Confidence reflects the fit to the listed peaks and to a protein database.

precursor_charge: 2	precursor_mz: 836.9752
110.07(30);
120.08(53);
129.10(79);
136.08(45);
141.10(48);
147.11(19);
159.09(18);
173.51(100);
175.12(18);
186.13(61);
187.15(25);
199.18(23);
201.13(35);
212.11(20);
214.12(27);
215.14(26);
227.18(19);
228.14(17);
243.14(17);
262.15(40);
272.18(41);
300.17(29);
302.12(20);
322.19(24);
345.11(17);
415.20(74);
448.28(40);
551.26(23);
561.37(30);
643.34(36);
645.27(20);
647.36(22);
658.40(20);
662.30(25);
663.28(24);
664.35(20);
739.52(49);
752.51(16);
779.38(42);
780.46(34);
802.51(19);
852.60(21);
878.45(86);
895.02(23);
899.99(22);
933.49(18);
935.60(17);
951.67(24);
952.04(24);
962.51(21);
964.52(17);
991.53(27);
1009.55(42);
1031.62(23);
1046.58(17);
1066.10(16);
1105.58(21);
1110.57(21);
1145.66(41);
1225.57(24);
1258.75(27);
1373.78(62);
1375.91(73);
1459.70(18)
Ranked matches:
#1 IWDLNTQQIISTLK, probability 99%
Mods: none
Chemical formula: C76H125N19O23
Calculated monoisotopic mass: 1671.9196 Da
Bond coverage: 8 of 13
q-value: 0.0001
Protein: Probable di- and tripeptidase DUG2 (DUG2, P38149)
Residues: 311-324
Organism: Saccharomyces cerevisiae
Fragment annotation: 129.10: y1-H2O, 415.20: b3, 1373.78: y12, 1145.66: y10, 272.18: a2, 448.28: y4, 561.37: y5, 300.17: b2, 1258.75: y11, 1031.62: y9, 147.11: y1, 802.51: y7, 159.09: W immonium

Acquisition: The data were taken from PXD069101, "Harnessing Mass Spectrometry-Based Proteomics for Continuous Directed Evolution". The sample was taken from Saccharomyces cerevisiae. Sample details: method: nano C18 LC, Orbitrap Fusion DDA, label-free. Protease: trypsin. Fragmented using HCD.